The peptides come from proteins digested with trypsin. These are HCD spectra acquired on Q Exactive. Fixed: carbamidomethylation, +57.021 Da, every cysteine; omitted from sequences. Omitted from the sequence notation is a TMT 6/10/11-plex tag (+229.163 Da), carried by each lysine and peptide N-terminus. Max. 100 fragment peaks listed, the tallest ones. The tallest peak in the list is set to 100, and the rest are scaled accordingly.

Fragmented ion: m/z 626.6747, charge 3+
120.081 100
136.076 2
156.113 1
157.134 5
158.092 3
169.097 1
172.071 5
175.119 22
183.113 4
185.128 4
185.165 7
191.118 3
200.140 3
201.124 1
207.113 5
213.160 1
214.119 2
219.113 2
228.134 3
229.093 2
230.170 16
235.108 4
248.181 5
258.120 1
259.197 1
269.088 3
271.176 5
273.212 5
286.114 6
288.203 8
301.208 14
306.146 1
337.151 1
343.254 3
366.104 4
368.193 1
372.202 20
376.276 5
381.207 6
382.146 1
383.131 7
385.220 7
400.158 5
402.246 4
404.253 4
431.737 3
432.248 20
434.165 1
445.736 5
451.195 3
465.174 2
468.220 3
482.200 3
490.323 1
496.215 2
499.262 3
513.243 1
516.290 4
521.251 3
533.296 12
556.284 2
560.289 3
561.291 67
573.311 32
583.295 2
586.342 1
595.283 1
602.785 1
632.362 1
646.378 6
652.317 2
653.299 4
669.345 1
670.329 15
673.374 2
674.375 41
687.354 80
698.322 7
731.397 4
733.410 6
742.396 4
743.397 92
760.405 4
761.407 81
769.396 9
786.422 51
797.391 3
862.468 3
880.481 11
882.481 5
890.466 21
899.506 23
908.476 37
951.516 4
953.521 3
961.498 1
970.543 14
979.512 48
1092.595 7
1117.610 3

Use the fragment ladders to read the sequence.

The precursor at m/z 626.6747, charge 3+, has a neutral mass of 1877.002 Da.

Reading from the C-terminal end, the y series starts at water plus a proton (19.018):
y1 175.119: +156.101 = R
y2 288.203: +113.084 = L/I
y3 402.246: +114.043 = N
y4 516.290: +114.044 = N
y5 573.311: +57.021 = G
y6 687.354: +114.043 = N
y7 786.422: +99.068 = V
y8 899.506: +113.084 = L/I
y9 970.543: +71.037 = A
y10 1117.610: +147.067 = F
The whole peptide (MH+) lies 760.40 above the last y ion, matching residues not identified by this step

b ladder, starting at 1.007 for a proton, read from the N-terminus:
b1 301.208: +300.201 = A with the terminal +229.16
b2 432.248: +131.040 = M
b3 561.291: +129.043 = E
b4 674.375: +113.084 = L/I
b5 761.407: +87.032 = S
b6 908.476: +147.069 = F
b7 979.512: +71.036 = A
b8 1092.595: +113.083 = L/I

For the matched peptide, AMELSFALVNGNNIR, the calculated mass is 1877.003 Da. Telling L from I takes more than these masses.

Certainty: near certain
Peak labels:
120.08	imm(F)
157.13	int(AL-CO)
158.09	y1-NH3
172.07	int(NG)
175.12	y1
183.11	int(LS-H2O)
185.13	int(AL)
185.17	int(LV-CO)
191.12	int(FA-CO)
200.14	int(NI-CO)
201.12	int(LS)
207.11	int(SF-CO)
213.16	int(LV)
214.12	int(VN)
219.11	int(FA)
228.13	int(NI)
229.09	int(NN)
230.17	intact tag
235.11	int(SF)
271.18	y2-NH3
273.21	a1
286.11	int(NGN)
288.20	y2
301.21	b1
306.15	int(SFA)
385.22	y3-NH3
400.16	int(NGNN)
402.25	y3
404.25	a2
432.25	b2
499.26	y4-NH3
516.29	y4
533.30	a3
556.28	y5-NH3
561.29	b3
573.31	y5
646.38	a4
670.33	y6-NH3
674.38	b4
687.35	y6
733.41	a5
743.40	b5-H2O
761.41	b5
769.40	y7-NH3
786.42	y7
880.48	a6
882.48	y8-NH3
890.47	b6-H2O
899.51	y8
908.48	b6
951.52	a7
953.52	y9-NH3
961.50	b7-H2O
970.54	y9
979.51	b7
1092.60	b8
1117.61	y10